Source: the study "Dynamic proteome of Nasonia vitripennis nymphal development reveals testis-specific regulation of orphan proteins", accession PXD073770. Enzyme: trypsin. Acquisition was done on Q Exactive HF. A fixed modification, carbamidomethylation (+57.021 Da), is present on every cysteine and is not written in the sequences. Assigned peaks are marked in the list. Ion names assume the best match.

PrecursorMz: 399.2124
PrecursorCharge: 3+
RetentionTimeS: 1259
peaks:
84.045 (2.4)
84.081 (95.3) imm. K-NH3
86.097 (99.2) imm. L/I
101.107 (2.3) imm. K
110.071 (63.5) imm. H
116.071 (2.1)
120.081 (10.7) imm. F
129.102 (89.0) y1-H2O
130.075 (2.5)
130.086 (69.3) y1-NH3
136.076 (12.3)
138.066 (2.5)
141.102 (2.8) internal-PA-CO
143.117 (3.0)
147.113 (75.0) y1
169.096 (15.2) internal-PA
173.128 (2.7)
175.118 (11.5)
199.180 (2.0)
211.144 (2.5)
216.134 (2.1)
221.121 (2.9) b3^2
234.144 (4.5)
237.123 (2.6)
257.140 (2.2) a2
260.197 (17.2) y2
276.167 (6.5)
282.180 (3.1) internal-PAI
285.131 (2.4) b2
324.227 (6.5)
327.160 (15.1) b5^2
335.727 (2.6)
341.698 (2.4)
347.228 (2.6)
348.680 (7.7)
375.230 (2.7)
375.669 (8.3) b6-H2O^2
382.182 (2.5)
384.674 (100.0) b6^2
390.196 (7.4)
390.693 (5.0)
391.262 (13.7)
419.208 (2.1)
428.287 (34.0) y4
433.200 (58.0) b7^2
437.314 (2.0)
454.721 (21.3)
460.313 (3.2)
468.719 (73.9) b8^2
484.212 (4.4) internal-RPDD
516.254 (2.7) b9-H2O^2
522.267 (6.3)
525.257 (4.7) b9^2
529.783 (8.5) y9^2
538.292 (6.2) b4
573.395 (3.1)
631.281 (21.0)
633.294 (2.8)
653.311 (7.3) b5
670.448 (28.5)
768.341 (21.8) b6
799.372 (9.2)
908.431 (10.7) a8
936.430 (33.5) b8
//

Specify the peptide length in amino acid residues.
A total of 10 residues.

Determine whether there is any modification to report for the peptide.
No, none.

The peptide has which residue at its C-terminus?
Lysine (K).

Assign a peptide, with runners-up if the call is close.
HFRPDDPAIK
Match confidence: firm, 99%
Likely also present: KPILLSK, 2+, precursor 399.78. Ions: 234.144 y2, 347.228 y3, 460.313 y4, 573.395 y5, 670.448 y6